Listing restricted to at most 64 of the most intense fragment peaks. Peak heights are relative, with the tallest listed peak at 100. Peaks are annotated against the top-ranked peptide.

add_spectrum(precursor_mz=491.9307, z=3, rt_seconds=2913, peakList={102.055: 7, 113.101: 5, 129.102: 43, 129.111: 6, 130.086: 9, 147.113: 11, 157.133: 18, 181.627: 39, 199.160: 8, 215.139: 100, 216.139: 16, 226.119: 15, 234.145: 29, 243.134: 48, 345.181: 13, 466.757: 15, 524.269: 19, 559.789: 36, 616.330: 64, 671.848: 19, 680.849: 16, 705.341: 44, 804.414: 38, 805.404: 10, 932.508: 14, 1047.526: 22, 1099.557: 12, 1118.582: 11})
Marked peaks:
- y1, 147.113
- y2, 234.145
- y6, 705.341
- y7, 804.414
- y8, 932.508
- y8++, 466.757
- y9, 1047.526
- y9++, 524.269
- y10, 1118.582
- y10++, 559.789
- y11++, 616.330
- y12++, 680.849
- b2, 243.134
- y1-H2O, 129.102
- y1-NH3, 130.086
- y3-H2O, 345.181
- y12-H2O++, 671.848
- a2, 215.139
- immonium E, 102.055
Likeliest peptide: LELADKVNVEESK
Probability correct: 99%
Theoretical neutral mass: 1472.7722 Da
Precursor mass error: -1.3 ppm
Explained intensity: 81%
Backbone bonds with an ion: 9 of 12
Measured neutral mass: 1472.770 Da
Stretches of unproven order: N8-E11

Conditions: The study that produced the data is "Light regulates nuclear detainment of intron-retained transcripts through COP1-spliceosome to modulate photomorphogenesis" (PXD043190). The sample was sourced from Arabidopsis thaliana. The sample: genotype: DCS3 overexpression (HA tag); treatment: immunoprecipitation bait DCS3 (HA tag). Digestion protease: trypsin. Fragmentation was carried out by HCD, with Orbitrap Fusion as the instrument.